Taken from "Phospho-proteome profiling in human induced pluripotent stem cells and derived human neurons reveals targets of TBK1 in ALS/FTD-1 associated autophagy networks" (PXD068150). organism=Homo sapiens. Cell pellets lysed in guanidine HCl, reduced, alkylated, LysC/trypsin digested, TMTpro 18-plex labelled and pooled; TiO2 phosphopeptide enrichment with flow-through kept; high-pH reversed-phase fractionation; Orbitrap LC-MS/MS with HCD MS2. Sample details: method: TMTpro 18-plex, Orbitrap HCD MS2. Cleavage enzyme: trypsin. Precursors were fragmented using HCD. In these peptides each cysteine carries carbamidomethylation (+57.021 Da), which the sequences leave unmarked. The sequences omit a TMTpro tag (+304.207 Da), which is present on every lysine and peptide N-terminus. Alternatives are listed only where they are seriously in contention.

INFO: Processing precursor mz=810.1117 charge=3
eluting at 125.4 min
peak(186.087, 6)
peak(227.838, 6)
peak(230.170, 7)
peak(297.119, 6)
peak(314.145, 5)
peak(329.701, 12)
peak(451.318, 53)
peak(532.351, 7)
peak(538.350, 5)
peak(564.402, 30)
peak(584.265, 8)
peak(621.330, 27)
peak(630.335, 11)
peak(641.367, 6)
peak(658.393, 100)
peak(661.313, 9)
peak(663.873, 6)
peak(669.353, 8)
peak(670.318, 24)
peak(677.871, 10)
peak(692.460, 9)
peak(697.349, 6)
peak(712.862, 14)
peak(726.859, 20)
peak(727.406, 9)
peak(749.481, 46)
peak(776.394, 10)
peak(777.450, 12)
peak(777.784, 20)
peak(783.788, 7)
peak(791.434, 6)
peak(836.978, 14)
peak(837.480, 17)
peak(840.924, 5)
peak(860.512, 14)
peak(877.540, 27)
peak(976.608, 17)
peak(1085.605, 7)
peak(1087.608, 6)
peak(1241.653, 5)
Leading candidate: ARGS[Phospho]PPTSSNIVQGQIK
Probability: 98%
Not ruled out: none
Modifications: phosphorylation on S4
Elemental formula: C89[13C]14H177N26[15N]4O34P
Calculated mass: 2427.3132 Da
Error: +0.0 ppm
Explained intensity: 84%
Cleavages seen: 9 of 16
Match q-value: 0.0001
Species: Homo sapiens
Fragment annotation:
mz,ion
186.087,internal QG
314.145,internal QGQ
329.701,b4-98(2+)
451.318,y1
532.351,b2
564.402,y2
584.265,internal PPTSSN
621.330,b10-98(2+)
658.393,b4-98
661.313,b10-18(2+)
670.318,b10(2+)
677.871,b11-98(2+)
692.460,y3
726.859,b11(2+)
727.406,b12-98(2+)
749.481,y4
776.394,b12(2+)
777.450,parent-98(3+)
777.784,parent-98(3+) 13C
791.434,b13-98(2+)
836.978,y13(2+)
837.480,y13(2+) 13C
860.512,y5-17
877.540,y5
976.608,y6
1241.653,b10-98